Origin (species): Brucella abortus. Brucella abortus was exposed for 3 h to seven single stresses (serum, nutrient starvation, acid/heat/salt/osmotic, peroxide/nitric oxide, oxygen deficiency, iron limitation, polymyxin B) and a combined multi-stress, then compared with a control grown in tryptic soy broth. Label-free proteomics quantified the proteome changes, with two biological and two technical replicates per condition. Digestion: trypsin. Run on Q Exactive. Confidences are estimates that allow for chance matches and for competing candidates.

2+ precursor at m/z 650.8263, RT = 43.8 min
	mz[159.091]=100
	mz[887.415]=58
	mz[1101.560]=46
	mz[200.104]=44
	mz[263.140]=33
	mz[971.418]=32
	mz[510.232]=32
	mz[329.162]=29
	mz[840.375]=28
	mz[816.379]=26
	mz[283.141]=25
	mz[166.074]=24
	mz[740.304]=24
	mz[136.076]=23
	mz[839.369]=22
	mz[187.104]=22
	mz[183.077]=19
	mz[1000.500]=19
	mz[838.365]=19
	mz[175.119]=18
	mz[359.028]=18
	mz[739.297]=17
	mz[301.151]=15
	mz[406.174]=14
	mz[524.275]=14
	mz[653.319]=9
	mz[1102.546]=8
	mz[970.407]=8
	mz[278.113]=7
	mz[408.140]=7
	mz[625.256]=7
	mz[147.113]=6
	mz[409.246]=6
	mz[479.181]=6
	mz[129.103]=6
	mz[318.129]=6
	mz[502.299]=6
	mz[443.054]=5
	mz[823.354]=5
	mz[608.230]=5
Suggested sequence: AQTIAYEDYVK - near certain
Modifications: none | Elemental formula: C59H89N13O20 | Error: +2.6 ppm | Intensity explained: 40% | Backbone bonds with an ion: 8 of 10
Annotated peaks:
147.113,y1
409.246,y3
524.275,y4
653.319,y5
816.379,y6
887.415,y7
1000.500,y8
1101.560,y9
200.104,b2
301.151,b3
129.103,y1-H2O
183.077,b2-NH3
283.141,b3-H2O
408.140,int(YED)
479.181,int(AYED)
136.076,Y immonium